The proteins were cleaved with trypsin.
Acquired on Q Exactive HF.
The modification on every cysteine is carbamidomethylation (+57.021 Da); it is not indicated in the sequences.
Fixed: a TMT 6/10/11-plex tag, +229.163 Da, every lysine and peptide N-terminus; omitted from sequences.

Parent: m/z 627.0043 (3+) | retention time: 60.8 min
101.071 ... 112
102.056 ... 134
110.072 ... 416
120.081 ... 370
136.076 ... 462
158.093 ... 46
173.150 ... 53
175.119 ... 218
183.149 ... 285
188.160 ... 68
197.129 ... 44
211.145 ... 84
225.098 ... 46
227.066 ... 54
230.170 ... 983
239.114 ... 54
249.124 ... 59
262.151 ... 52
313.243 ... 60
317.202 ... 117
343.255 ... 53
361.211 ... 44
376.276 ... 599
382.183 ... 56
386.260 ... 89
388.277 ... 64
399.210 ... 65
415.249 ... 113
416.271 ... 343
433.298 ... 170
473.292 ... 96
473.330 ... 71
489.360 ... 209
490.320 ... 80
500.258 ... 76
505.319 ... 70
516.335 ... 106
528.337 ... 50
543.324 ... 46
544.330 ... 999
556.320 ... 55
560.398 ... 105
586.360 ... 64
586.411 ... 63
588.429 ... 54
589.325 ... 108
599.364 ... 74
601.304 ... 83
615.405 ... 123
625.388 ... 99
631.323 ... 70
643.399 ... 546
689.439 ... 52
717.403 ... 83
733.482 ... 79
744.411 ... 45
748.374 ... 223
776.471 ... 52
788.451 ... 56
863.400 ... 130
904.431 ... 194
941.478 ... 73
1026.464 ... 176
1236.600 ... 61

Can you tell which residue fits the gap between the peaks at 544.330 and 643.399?
The observed gap, 99.069, agrees with the residue mass of valine (V), 99.068.

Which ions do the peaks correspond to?
y1 +R 175.119
y2 +S 262.151
y3 +H 399.210
y4 +T 500.258
y5 +T 601.304
y6 +F 748.374
y7 +D 863.400
y8 +Y 1026.464
y10 +PI 1236.600
b1 +S 317.202
b2 +V 416.271
b3 +Q 544.330
b4 +V 643.399
y1-NH3 158.093
y3-NH3 382.183
b4-H2O 625.388
a2 388.277
a3 516.335
a4 615.405
internal-PI-CO 183.149
internal-VP 197.129
internal-PI 211.145
internal-HS 225.098
internal-TH 239.114
internal-FT 249.124
Q immonium 101.071
H immonium 110.072
F immonium 120.081
Y immonium 136.076
intact tag 230.170

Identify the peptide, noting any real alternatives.
* SVQVPIYDFTTHSR: 99%

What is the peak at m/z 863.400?
It is y7 at m/z 863.400: the last 7 residues (DFTTHSR), charge 1+.

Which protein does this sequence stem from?
Uridine-cytidine kinase-like 1 (Uckl1, Q91YL3), residues 177 to 190.

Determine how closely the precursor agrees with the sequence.
Against the calculated m/z of 627.0019, the error is +3.8 ppm.

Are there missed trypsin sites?
None present.